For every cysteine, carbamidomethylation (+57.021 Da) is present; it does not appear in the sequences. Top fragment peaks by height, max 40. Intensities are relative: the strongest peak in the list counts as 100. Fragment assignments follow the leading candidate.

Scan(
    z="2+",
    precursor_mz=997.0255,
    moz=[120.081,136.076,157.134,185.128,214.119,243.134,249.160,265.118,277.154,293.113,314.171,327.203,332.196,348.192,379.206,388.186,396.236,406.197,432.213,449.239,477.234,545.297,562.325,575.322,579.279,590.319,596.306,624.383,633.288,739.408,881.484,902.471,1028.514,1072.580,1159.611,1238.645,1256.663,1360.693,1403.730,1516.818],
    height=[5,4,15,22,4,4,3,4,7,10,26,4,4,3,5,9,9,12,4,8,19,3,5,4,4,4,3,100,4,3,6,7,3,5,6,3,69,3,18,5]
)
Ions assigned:
* 624.383 = y6
* 1256.663 = y12
* 314.171 = b3
* 185.128 = b2
* 477.234 = b4
* 1403.730 = y13
* 157.134 = a2
* 406.197 = int IEY
* 293.113 = int EY
* 396.236 = int PAAR
* 388.186 = int IEY-H2O
* 449.239 = a4
* 277.154 = int YL
* 902.471 = y8
* 1159.611 = y11
* 120.081 = imm(F)
* 562.325 = a5
* 1516.818 = y14
* 1072.580 = y10
* 265.118 = int EY-CO
* 136.076 = imm(Y)
* 590.319 = b5
* 243.134 = int IE
* 633.288 = int PSGIYD
* 249.160 = int YL-CO
* 1238.645 = y12-H2O
* 739.408 = y7
Assignment: AIEYLFPSGIYDPAARPL
Estimated confidence: 99%
Modified residues: none; Elemental formula: C95H141N21O26; Monoisotopic mass: 1992.0357 Da; Explained intensity: 88%; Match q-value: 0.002

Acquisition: Species listed for the study: Spodoptera frugiperda and Trichoplusia ni. Recorded for this sample: strain: Sf21; material: cells; extract: tryptic peptides, high pH reversed-phase prefractionated; method: MaxQuant Andromeda peak list, HCD FTMS. The enzyme used for digestion was trypsin. These are deconvoluted peaks, so an ion of higher charge, the precursor included, can appear at its 1+ m/z.